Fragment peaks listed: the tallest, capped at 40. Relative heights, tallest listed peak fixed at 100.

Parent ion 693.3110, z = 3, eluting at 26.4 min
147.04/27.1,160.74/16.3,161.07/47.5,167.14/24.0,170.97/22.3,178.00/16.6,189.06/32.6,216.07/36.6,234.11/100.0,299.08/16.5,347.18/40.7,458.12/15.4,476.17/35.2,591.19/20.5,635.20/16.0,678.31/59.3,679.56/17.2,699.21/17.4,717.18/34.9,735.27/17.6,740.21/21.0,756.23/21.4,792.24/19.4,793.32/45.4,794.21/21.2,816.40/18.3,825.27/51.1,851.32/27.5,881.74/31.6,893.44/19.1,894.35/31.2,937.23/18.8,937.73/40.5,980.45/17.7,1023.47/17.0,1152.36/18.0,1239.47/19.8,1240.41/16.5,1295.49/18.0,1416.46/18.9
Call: TSQLTDH[Carbamidomethyl]SEETNSDELSK [25%]; or TSQLTDHSE[Carbamidomethyl]ETNSDELSK [25%]; or TSQLTDHSEE[Carbamidomethyl]TNSDELSK [20%]; or anything else [30%]
Neutral mass: 2076.911 Da
Peaks accounted for, taking the likeliest candidate: y(1) = 147.04, a(2) = 161.07, b(2)-H2O = 170.97, b(2) = 189.06, y(2)-H2O or b(4)^2 = 216.07, y(2) = 234.11, b(3)-H2O = 299.08, y(3) = 347.18, y(4)-H2O = 458.12, y(4) = 476.17, y(5) = 591.19, b(11)-NH3^2 or b(11)-H2O^2 = 635.20, y(6) = 678.31, y(12)^2 = 717.18, b(13)-H2O^2 = 735.27, y(7) = 792.24, b(14)-H2O^2 or b(14)-NH3^2 = 793.32, y(14)^2 = 825.27, y(15)^2 = 881.74, y(8) = 893.44

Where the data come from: For digestion, trypsin was used. Frag. method: HCD. Fragment tolerance: 0.5 m/z.